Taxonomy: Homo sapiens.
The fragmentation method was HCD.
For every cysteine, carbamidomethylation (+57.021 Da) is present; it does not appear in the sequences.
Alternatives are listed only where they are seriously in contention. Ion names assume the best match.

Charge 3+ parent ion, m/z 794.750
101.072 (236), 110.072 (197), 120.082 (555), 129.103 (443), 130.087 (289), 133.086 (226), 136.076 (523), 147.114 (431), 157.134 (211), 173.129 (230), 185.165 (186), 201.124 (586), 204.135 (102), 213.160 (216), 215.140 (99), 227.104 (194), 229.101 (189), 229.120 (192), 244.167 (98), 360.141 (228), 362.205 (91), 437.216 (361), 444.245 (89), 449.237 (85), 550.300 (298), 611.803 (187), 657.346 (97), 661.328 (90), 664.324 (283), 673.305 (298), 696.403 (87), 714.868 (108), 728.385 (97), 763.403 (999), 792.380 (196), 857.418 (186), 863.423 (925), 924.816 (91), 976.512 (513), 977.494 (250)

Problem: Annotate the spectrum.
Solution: 763.403 is y15^2+; 863.423 is y9; 976.512 is y10; 129.103 is y1-18; 147.114 is y1; 437.216 is internal PPQN; 550.300 is internal PPQNL; 673.305 is internal PMMLAE; 130.087 is y1-17; 664.324 is y7; 101.072 is imm. Q; 360.141 is internal PMM; 157.134 is a2; 792.380 is y8; 227.104 is internal EP; 229.101 is internal PM; 857.418 is b8; 714.868 is y14^2+; 204.135 is y2; 657.346 is b6; 728.385 is b7; 362.205 is y4; 449.237 is y5

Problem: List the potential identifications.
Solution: ALPMMLAEPPQNLIAQSQSGTGK
Certainty: near certain, 99%

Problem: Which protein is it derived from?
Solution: ATP-dependent RNA helicase DDX19A (DDX19A, Q9NUU7), residues 121 to 143.

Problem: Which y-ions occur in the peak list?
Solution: y1, y2, y4, y5, y7, y8, y9, y10, y14 and y15.

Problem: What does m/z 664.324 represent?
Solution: The identity of the m/z 664.324 peak is y7: the last 7 residues (SQSGTGK), charge 1+.

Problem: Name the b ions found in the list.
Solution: b6, b7 and b8.